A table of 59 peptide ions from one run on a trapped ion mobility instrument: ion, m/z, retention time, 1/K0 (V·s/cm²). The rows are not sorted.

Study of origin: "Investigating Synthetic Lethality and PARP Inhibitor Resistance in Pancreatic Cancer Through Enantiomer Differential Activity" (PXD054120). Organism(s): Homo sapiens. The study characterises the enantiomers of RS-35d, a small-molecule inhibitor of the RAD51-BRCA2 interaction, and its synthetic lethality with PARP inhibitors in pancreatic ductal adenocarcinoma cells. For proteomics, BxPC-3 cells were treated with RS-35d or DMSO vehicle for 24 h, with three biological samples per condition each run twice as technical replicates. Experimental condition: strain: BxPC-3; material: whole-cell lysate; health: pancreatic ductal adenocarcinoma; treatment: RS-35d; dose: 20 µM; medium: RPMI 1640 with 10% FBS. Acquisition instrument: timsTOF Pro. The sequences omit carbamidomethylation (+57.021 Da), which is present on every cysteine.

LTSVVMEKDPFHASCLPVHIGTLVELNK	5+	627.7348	44.2	0.958
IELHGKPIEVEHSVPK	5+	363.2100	21.7	0.750
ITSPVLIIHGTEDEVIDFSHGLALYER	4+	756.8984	55.1	1.005
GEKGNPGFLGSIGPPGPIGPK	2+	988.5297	33.5	1.238
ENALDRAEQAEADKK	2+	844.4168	18.5	1.045
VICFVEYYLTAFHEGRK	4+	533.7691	46.9	0.807
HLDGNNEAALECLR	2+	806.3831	25.6	1.027
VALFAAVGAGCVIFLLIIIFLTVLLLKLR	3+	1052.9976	59.0	1.304
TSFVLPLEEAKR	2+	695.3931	34.0	1.032
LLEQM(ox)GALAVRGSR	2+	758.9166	23.7	1.053
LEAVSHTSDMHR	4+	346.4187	13.4	0.716
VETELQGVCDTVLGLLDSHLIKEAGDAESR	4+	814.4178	57.1	0.997
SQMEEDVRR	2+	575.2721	12.5	0.881
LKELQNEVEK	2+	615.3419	16.7	0.950
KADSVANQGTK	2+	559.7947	6.9	0.851
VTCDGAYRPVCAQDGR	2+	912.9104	17.6	1.095
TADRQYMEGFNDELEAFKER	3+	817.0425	37.4	1.053
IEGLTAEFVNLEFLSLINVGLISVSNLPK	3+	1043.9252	59.0	1.279
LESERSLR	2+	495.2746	16.8	0.845
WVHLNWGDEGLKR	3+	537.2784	31.5	0.825
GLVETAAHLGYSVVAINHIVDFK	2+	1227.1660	51.0	1.400
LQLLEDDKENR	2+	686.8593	22.8	0.996
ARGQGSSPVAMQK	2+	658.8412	12.2	0.943
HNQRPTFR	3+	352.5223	10.0	0.720
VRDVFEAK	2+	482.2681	16.7	0.839
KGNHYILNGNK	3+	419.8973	7.8	0.734
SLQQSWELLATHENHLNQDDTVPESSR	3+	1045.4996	36.5	1.098
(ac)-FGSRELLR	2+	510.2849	26.6	0.870
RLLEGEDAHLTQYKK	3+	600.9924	19.4	0.887
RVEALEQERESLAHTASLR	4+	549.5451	26.5	0.858
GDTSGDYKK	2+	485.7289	6.3	0.812
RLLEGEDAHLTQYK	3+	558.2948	23.0	0.878
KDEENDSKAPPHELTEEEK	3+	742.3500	14.4	0.853
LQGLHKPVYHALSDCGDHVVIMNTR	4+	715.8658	27.4	0.903
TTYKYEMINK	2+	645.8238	19.7	0.955
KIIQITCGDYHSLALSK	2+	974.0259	30.6	1.167
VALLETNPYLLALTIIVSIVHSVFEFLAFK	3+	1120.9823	59.0	1.343
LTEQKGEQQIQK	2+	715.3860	12.2	1.028
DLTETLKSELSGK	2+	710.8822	38.0	1.018
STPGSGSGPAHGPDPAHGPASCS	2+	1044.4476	16.0	1.129
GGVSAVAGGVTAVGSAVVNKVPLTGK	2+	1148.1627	41.9	1.405
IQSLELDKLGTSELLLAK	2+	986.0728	44.9	1.287
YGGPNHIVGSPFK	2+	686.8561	25.2	0.984
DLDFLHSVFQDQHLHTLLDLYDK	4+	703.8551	55.3	0.884
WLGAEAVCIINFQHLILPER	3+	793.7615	56.5	1.023
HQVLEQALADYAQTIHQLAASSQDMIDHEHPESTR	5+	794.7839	52.4	1.046
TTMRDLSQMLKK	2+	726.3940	25.2	0.994
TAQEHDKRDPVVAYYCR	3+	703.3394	18.4	0.892
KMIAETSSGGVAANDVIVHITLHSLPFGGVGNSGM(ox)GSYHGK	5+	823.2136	41.9	1.060
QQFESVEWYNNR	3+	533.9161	32.6	0.825
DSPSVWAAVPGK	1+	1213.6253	33.6	1.161
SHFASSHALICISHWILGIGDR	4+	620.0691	47.1	0.919
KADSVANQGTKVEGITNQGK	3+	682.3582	17.3	0.862
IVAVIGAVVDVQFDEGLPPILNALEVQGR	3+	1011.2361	59.4	1.098
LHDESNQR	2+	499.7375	13.2	0.828
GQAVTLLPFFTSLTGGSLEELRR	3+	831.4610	57.6	1.068
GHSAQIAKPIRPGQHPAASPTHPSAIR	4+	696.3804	15.7	0.963
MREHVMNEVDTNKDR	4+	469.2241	13.7	0.797
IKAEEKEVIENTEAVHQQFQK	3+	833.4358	25.4	1.063